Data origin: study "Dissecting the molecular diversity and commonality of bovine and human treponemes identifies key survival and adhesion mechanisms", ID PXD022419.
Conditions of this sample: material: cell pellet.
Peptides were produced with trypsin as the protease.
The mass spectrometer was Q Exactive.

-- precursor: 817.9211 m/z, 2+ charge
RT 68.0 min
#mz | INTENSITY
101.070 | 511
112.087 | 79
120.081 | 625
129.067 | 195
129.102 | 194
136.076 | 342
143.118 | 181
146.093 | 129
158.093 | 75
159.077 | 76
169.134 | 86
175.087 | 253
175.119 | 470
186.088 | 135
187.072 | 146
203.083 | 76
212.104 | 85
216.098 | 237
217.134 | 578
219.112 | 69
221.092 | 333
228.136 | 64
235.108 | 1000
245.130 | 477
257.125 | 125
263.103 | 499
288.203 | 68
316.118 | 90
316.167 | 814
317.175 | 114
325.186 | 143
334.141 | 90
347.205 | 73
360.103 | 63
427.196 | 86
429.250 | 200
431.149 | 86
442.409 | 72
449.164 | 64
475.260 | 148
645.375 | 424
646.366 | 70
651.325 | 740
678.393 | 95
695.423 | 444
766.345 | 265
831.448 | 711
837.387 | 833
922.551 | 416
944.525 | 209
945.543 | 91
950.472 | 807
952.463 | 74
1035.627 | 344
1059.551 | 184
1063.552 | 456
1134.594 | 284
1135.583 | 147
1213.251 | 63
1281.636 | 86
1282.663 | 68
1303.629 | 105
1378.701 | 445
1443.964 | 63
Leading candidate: AGQPFALLADFNGSAR (very high, 99%)
Elemental formula: C73H111N21O22; Monoisotopic mass: 1633.8213 Da; Error: +3.9 ppm; Bonds covered: 9 of 15; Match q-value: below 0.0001; Observed mass: 1633.828 Da; Order not shown by the fragments: A1-G2, P4-F5, F11-A15
What each peak is:
ion	m/z
int(DF-CO)	235.108
y8+	837.387
y3-NH3+	316.167
y9+	950.472
y6+	651.325
Imm-F	120.081
int(PF-CO)	217.134
a2+	101.070
int(DF)	263.103
int(PF)	245.130
y1+	175.119
y10+	1063.552
y13+	1378.701
y11+	1134.594
y7+	766.345
int(GSA)	216.098
int(PFAL)	429.250
b2+	129.067
int(AD)	187.072
int(GQ)	186.088
b3+	257.125
int(ADF)	334.141
Imm-R-NH3	112.087
int(SA)	159.077
y1-NH3+	158.093
int(FA)	219.112